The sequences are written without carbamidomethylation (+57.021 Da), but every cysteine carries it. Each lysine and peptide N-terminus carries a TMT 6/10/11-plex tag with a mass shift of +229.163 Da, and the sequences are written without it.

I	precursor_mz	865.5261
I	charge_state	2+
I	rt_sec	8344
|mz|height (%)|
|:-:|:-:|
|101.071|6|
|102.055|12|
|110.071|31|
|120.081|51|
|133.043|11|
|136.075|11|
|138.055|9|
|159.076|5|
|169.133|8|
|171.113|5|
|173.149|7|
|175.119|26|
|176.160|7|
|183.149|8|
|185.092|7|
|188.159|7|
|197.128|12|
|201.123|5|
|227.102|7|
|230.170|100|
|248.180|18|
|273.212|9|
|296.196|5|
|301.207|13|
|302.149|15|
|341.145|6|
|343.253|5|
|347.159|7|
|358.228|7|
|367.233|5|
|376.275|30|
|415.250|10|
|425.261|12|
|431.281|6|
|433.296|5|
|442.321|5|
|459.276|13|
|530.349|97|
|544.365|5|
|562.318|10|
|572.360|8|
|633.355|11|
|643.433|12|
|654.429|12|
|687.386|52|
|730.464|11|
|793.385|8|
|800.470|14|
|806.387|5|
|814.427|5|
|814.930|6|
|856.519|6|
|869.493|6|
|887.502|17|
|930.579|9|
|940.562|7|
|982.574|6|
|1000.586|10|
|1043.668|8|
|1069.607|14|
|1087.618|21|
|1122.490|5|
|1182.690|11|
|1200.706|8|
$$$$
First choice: AGTLDLSLSLPGK
ID confidence: very strong, 99%
Alternatives: none found
PTMs: only the fixed ones; Elemental formula: C72[13C]8H138N16[15N]2O23; Precursor mass error: -0.9 ppm; Cleavages seen: 12 of 12; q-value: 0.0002; Protein match: Thrombospondin-1 (Thbs1, P35441); Residues: 125-137; Neutral mass: 1729.038 Da
Interpreted peaks:
ion	m/z
int GT	159.076
int LS	201.123
cleaved tag	230.170
a1	273.212
b1	301.207
b2	358.228
y1	376.275
a3	431.281
y2	433.296
b3	459.276
y3	530.349
a4	544.365
b4	572.360
y4	643.433
b5	687.386
y5	730.464
b6	800.470
prec-H2O^2	856.519
b7-H2O	869.493
b7	887.502
y7	930.579
b8-H2O	982.574
b8	1000.586
y8	1043.668
b9-H2O	1069.607
b9	1087.618
b10-H2O	1182.690
b10	1200.706

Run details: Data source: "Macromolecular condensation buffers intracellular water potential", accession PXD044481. The sample analysed here came from Mus musculus. Sample details: material: primary lung fibroblasts; tmt channels: control, hypoosmotic, hyperosmotic, low temperature, high temperature (duplicates) mixed in one run. The sample was digested using trypsin. Instrument: Q Exactive; fragmentation: HCD.